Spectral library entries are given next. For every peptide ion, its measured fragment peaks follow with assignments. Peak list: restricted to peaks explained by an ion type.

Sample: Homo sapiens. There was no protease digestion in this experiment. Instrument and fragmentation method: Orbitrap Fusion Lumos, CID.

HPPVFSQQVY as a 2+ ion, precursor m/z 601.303
182.081 / 3 (y1)
263.139 / 2 (y2-H2O)
431.240 / 10 (b4)
501.762 / 3 (b9-H2O²⁺)
502.257 / 12 (b9-NH3²⁺)
510.766 / 100 (b9²⁺)
578.311 / 6 (b5)
771.368 / 9 (y6)
793.398 / 2 (b7)
921.458 / 11 (b8)
1020.525 / 10 (b9)
Est. probability: 99%

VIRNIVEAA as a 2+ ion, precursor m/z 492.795
161.092 / 8 (y2)
200.139 / 2 (int. NI-CO)
228.133 / 3 (int. NI)
229.118 / 4 (int. VE)
272.124 / 10 (y3-H2O)
290.134 / 9 (y3)
369.260 / 3 (b3)
389.203 / 7 (y4)
412.753 / 14 (b7²⁺)
439.266 / 4 (b8-H2O²⁺)
439.758 / 13 (b8-NH3²⁺)
448.271 / 100 (b8²⁺)
596.388 / 13 (b5)
616.329 / 2 (y6)
695.456 / 46 (b6)
772.432 / 5 (y7)
824.499 / 44 (b7)
867.502 / 2 (y8-H2O)
895.535 / 2 (b8)
Est. probability: 99%